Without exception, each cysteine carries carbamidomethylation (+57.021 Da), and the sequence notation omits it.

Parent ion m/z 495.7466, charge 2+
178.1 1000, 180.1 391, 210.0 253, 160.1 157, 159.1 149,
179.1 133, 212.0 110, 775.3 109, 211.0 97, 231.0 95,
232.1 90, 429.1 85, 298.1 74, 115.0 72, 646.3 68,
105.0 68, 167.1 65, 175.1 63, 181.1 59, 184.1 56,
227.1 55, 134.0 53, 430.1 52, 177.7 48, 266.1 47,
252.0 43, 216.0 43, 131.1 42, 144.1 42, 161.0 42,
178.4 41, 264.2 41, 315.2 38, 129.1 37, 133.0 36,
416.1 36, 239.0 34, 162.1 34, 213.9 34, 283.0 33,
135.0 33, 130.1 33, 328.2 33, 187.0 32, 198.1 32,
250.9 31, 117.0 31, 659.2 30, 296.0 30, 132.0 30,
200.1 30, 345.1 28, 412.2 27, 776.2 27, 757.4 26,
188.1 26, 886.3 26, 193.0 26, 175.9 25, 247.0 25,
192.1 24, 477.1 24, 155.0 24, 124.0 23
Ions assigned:
ion	m/z
y1 +R	175.1
y2 +G	232.1
y4 +AL	416.1
y7 +ETE	775.3
b2 +SQ	216.0
y7-H2O	757.4
b2-H2O	198.1
b4-NH3	429.1
y7 isotope	776.2
Likeliest peptide: SQETEALGR (0.75)
Observed mass: 989.479 Da

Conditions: Protein digestion was performed with trypsin. Fragmented using HCD. Fragment tolerance: 0.5 m/z.